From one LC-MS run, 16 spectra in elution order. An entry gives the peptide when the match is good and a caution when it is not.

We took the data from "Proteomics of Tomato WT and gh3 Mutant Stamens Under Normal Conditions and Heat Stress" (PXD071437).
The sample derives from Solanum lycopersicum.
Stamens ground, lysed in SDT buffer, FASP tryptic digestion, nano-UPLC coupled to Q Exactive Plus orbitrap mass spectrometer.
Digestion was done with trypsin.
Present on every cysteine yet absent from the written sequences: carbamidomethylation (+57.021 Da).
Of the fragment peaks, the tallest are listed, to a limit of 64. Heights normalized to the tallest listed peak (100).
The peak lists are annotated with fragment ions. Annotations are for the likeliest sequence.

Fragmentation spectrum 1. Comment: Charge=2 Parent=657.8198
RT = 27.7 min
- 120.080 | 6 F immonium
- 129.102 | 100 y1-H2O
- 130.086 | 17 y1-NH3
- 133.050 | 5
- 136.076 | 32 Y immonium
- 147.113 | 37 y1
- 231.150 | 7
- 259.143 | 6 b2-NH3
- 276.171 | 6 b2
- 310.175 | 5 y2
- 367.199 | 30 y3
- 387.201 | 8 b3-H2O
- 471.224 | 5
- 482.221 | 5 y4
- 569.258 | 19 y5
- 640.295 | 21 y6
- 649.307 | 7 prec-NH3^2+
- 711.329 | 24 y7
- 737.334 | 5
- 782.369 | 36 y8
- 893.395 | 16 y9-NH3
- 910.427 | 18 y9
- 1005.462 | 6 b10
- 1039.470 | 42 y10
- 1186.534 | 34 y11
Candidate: KFEQAAASDGYK - 0.99
Explained intensity: 95%
Observed mass: 1313.625 Da
Residues whose order the peaks leave open: none

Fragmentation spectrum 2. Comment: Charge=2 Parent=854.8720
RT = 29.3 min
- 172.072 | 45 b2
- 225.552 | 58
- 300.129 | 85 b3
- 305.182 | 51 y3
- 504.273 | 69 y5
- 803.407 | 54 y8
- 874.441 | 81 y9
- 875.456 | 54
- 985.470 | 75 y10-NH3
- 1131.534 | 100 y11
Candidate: GNQMM[Oxidation]EQANNAAQSAK - 0.75; else GNQM[Oxidation]MEQANNAAQSAK - 0.15
Observed mass: 1707.729 Da

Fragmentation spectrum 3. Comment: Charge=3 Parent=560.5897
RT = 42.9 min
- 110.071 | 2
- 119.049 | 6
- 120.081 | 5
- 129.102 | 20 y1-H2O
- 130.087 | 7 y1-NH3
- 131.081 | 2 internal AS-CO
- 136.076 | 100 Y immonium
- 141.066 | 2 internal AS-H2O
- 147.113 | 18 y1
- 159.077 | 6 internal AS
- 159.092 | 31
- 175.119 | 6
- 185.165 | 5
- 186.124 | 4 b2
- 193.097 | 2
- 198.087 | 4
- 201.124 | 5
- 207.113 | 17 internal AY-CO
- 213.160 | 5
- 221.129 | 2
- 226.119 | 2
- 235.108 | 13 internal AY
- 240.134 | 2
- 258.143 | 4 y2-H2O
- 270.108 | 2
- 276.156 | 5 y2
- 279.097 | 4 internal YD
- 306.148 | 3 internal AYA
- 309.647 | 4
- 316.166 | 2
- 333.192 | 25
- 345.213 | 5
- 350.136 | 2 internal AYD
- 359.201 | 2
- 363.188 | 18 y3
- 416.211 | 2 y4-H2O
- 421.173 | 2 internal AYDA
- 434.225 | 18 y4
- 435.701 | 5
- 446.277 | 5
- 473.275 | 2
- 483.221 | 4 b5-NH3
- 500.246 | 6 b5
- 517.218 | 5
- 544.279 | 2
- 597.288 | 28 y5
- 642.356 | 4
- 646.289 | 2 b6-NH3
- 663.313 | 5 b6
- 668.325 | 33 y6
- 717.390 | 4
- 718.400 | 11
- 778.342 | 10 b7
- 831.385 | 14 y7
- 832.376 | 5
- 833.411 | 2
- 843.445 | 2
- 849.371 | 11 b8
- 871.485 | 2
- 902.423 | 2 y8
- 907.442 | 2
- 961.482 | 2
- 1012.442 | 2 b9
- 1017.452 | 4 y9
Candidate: GKENAYDAYAYASEK - 0.99
Explained intensity: 68%
Observed mass: 1678.747 Da
Residues whose order the peaks leave open: G1-K2, E3-A5

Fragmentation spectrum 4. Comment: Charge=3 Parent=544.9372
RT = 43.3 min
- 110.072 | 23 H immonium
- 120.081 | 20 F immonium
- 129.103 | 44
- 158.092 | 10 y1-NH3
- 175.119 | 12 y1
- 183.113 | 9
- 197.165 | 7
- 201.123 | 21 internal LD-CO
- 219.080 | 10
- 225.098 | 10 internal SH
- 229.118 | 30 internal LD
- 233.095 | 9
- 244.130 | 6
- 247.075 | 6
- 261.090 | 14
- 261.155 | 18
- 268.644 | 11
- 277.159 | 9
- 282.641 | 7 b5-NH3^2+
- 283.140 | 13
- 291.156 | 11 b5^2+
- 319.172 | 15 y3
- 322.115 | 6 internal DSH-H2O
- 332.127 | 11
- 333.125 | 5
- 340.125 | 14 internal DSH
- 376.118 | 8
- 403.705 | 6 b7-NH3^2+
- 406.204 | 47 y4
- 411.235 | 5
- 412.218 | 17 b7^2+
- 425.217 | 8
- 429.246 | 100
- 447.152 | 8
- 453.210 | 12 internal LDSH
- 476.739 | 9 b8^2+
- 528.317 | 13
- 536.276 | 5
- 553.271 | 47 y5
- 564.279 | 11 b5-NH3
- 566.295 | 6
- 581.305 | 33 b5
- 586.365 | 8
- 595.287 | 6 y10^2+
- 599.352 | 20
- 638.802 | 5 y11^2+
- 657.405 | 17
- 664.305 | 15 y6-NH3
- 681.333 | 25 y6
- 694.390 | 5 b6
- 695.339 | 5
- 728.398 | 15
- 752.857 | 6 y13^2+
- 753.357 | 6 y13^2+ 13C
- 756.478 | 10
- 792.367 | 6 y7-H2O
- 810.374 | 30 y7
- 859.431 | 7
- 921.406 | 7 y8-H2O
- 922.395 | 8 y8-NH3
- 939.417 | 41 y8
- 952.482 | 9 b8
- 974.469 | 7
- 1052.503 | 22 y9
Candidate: KLDSHLEEQFSSGR - 0.98
Explained intensity: 57%
Observed mass: 1631.790 Da
Residues whose order the peaks leave open: L2-D3, S12-G13

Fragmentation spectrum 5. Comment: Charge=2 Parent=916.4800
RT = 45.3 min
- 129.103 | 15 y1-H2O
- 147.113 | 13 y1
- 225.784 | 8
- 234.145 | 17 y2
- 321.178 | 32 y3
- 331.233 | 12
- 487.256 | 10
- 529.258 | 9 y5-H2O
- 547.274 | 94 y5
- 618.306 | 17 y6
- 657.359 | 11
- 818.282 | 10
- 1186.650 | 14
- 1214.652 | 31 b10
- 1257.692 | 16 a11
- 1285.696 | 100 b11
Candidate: LVERPQNYTIAPESSK - 0.45; else LVERPQNYTLAPESSK - 0.45
Observed mass: 1830.945 Da

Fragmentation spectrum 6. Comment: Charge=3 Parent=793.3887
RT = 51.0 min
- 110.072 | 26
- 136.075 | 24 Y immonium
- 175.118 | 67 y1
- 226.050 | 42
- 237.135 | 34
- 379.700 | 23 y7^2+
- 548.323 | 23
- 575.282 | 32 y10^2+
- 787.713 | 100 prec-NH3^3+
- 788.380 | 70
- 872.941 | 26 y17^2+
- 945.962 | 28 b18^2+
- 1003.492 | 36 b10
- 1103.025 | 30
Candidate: NREFSGGIAAPEYVEGGRPSER - 0.90
Explained intensity: 60%
Observed mass: 2377.144 Da
Residues whose order the peaks leave open: N1-S5, G6-A10, P11-E12, Y13-E15, G16-R18, P19-E21

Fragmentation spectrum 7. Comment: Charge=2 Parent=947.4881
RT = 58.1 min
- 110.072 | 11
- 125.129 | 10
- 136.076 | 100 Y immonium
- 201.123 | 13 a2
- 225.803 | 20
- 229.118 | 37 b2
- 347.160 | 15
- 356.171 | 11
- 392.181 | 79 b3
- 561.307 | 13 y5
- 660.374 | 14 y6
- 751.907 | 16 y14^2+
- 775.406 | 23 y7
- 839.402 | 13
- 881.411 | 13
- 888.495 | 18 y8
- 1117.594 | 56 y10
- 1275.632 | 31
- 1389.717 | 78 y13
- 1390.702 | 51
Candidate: DLYINSATQIDVSGNRK - 0.99
Explained intensity: 72%
Observed mass: 1892.962 Da
Residues whose order the peaks leave open: D1-L2, N5-A7, T8-Q9, S13-K17

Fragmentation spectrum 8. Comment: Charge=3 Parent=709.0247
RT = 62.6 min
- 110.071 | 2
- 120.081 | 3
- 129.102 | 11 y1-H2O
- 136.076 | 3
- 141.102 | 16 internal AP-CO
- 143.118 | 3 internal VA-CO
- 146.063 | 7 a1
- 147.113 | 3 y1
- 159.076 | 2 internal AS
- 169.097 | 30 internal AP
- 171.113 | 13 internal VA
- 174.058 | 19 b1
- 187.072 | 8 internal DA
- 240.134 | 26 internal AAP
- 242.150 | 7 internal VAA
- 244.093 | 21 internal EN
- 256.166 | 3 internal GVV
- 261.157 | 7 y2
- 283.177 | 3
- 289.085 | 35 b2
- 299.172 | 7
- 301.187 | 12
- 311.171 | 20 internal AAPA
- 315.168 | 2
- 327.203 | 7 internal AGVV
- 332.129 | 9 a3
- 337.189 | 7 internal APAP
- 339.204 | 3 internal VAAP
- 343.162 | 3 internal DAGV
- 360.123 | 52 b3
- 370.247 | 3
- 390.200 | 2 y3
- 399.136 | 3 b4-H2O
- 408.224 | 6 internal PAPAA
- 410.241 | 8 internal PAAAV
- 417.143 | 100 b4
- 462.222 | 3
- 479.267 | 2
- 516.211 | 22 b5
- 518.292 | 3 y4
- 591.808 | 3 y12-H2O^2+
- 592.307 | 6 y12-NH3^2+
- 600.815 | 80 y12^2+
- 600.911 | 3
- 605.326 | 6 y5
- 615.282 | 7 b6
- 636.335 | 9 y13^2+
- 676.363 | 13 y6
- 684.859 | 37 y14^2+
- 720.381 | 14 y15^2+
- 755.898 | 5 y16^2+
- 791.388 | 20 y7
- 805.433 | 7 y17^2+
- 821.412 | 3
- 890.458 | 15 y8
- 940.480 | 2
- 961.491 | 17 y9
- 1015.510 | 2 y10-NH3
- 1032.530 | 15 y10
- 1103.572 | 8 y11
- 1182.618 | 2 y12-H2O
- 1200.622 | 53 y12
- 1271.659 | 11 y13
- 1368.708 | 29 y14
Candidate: [Acetyl]-MDAGVVAAPAPAAAVDASKENK - 0.99
Explained intensity: 94%
Observed mass: 2124.052 Da
Residues whose order the peaks leave open: none

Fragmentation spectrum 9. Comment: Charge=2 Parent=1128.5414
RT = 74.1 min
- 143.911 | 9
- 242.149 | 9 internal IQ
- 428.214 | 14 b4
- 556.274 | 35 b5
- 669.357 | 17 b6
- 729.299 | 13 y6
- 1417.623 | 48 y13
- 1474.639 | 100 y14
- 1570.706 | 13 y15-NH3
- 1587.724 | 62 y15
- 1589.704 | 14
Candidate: ADIQQIIGPSNAATFSGYSCR - 0.90
Explained intensity: 93%
Observed mass: 2255.068 Da
Residues whose order the peaks leave open: A1-Q4, P9-F15, S16-R21

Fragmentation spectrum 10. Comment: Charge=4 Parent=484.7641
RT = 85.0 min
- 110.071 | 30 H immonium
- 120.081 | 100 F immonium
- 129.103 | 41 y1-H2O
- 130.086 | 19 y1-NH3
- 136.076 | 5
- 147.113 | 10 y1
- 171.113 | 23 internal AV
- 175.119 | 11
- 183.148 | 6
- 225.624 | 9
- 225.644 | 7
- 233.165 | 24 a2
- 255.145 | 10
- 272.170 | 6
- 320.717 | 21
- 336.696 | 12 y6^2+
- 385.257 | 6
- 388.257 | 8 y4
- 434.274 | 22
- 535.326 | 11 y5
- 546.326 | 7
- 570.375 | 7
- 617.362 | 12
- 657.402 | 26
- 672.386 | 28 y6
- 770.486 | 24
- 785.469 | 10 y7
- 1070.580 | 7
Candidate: LFESNKFDAVIHFAGLK - 0.90
Explained intensity: 63%
Observed mass: 1935.027 Da
Residues whose order the peaks leave open: L1-V10, A14-L16

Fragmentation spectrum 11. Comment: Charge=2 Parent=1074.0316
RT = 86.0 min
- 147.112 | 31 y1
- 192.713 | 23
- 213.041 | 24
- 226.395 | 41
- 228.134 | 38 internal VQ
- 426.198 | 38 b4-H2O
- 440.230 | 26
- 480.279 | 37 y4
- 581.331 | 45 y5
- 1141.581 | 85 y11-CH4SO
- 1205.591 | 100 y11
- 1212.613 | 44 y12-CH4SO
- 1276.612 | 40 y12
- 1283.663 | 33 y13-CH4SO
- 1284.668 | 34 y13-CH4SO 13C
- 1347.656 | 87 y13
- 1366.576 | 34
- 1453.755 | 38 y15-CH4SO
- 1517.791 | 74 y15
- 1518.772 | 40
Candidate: ESVQWGLAAGM[Oxidation]YSGLTYGLK - 0.90
Explained intensity: 79%
Observed mass: 2146.049 Da
Residues whose order the peaks leave open: E1-W5, G6-L7, G10-L15, Y17-L19

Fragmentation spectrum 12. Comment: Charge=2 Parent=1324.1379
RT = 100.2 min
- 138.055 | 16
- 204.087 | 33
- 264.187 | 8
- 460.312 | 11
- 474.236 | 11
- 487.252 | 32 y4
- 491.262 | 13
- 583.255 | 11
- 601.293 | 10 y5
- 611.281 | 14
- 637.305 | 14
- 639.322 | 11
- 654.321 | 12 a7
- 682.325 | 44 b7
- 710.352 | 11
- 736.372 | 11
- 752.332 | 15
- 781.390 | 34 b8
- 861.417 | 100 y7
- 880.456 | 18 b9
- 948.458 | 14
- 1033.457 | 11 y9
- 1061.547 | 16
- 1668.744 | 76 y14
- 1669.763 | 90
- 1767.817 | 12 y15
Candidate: VAAGGYYVVVPDFLYGDPYNPENK - 0.90
Explained intensity: 54%
Observed mass: 2646.261 Da
Residues whose order the peaks leave open: V1-Y7, P11-Y15, G16-D17, P18-Y19, P21-K24

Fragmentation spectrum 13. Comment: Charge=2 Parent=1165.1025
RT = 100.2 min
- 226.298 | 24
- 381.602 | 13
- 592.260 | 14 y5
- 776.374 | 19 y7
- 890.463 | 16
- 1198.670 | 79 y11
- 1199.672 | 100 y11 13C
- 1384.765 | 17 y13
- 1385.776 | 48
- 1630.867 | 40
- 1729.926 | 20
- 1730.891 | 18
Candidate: LEDGSVVNMSVPIVLAIDDSQK - 0.60
Observed mass: 2328.190 Da

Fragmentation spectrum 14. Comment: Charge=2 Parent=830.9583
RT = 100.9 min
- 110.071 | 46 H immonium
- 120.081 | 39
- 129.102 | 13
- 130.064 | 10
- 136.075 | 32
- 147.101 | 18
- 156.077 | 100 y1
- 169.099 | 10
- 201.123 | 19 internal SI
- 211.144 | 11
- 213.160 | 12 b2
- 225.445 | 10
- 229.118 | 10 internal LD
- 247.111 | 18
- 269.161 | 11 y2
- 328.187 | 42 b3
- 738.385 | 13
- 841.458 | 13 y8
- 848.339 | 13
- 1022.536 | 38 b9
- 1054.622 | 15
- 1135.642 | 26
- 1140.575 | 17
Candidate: VLDLIEHMALVASIH - 0.90
Explained intensity: 54%
Observed mass: 1659.902 Da
Residues whose order the peaks leave open: V1-L2, L4-H7, M8-A9, L10-S13

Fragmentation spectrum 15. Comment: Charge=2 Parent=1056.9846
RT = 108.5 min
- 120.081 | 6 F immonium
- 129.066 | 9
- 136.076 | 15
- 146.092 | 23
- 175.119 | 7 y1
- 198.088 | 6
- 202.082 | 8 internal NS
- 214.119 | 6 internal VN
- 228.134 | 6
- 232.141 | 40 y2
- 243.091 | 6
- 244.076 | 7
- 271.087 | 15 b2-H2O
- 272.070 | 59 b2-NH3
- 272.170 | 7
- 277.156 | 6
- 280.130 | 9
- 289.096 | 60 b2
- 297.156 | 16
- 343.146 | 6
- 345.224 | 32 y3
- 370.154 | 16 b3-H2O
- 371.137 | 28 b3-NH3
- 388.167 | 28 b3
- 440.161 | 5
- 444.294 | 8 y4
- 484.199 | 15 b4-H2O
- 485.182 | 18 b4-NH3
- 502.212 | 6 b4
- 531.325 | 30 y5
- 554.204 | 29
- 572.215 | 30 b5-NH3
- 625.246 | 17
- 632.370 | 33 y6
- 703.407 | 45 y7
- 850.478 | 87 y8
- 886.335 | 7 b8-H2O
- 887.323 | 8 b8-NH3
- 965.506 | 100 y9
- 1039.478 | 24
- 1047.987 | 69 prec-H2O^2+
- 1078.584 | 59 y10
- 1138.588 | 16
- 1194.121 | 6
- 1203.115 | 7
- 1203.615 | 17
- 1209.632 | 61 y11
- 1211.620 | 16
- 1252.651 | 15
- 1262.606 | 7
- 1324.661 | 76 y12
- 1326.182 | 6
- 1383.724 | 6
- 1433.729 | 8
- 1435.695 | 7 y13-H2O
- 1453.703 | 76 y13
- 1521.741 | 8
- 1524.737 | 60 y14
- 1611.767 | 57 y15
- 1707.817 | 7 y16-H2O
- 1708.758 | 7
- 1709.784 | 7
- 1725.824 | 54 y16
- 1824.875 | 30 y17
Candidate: QCVNSAEDMIDFATSVLGR - 0.99
Explained intensity: 80%
Observed mass: 2111.955 Da
Residues whose order the peaks leave open: Q1-C2

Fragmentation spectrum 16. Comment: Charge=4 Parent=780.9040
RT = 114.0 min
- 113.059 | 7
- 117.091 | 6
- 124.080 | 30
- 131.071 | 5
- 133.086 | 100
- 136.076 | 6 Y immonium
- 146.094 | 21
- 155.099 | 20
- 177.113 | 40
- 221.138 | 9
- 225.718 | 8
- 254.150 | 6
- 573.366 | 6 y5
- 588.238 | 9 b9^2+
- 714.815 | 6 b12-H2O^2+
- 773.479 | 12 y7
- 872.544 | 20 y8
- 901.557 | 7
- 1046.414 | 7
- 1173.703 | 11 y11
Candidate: YM[Oxidation]QQHNEVELSALGM[Oxidation]AITTVVTVAEILK - 0.60
Observed mass: 3119.587 Da